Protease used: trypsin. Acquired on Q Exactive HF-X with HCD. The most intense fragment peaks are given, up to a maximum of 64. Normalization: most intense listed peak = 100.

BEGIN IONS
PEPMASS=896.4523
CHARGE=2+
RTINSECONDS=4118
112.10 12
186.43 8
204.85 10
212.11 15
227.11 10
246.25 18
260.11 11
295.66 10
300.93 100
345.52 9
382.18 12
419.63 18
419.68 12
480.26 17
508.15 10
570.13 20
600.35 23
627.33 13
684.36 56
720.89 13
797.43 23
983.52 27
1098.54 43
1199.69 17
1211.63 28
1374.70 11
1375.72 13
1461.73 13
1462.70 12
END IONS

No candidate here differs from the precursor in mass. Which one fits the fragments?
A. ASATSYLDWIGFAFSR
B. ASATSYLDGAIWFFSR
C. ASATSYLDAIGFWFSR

Option A, ASATSYLDWIGFAFSR. The b and y ions that match come to 9 for A, 5 for B and 5 for C.

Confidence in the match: 99%
Annotated peaks: 684.36 = y(6); 1098.54 = y(9); 1211.63 = y(10); 983.52 = y(8); 797.43 = y(7); 480.26 = y(4); 212.11 = b(3)-H2O; 1461.73 = y(12); 627.33 = y(5); 1374.70 = y(11)